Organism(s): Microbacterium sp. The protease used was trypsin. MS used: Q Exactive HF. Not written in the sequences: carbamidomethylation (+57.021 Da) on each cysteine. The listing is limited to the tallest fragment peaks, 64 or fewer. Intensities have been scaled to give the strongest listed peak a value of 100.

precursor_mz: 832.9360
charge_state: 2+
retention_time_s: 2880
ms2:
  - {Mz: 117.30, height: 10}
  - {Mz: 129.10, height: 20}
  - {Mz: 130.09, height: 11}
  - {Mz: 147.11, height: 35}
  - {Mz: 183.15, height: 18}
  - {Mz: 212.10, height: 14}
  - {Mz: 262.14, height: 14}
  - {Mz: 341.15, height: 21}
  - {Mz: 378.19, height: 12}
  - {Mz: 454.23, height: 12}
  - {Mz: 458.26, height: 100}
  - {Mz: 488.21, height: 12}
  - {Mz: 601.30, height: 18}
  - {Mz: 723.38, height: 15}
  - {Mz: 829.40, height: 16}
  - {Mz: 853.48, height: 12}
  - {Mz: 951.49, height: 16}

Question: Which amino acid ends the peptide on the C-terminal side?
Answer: K, lysine.

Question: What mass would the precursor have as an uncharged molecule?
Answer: 1663.857 Da, the result of (m/z minus 1.00728) times 2.

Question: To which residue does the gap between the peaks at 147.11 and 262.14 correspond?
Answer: The gap amounts to 115.03; the matching residue is aspartate (D) at residue mass 115.03.

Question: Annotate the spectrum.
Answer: y1 = 147.11 | y2 = 262.14 | y4 = 458.26 | y6 = 723.38 | y8 = 951.49 | b5 = 454.23 | b6 = 601.30 | y1-H2O = 129.10 | y1-NH3 = 130.09 | a2 = 183.15 | internal PGG = 212.10 | internal PGGE = 341.15 | internal PGGEF = 488.21

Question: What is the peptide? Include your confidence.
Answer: LPGGEFIEVHQPVDK 0.99